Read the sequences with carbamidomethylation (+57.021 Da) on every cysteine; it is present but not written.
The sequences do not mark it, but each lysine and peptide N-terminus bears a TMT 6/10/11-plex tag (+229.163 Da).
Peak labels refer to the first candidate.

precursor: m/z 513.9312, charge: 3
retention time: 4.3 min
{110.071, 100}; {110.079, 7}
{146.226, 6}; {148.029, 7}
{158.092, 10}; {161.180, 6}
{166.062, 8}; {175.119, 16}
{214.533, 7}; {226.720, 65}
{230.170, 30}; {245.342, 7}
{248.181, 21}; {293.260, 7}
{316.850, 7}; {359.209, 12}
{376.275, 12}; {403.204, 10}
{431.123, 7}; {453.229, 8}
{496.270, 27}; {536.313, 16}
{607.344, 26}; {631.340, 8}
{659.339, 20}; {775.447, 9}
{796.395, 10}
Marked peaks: y(1) 376.275, y(2) 536.313, y(3) 607.344, b(1) 359.209, b(2) 496.270, b(3) 659.339, b(4) 796.395, a(3) 631.340, Imm-H 110.071, whole tag 230.170
Leading candidate: EHYHHACK
Confidence: 99%
Other contenders: none in contention
PTMs: only the fixed ones; Formula: C62[13C]8H104N18[15N]2O17S; Monoisotopic mass: 1538.7818 Da; Error: -6.5 ppm; Cleavages seen: 7 of 7; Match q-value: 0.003; Measured neutral mass: 1538.772 Da; Order taken from the database: none

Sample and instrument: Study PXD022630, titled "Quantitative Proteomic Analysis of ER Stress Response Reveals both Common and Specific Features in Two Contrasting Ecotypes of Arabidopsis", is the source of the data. Material from Arabidopsis thaliana was analysed. Conditions of this sample: material: whole seedlings. The proteins underwent trypsin digestion. MS2 spectra: HCD, acquired on Q Exactive.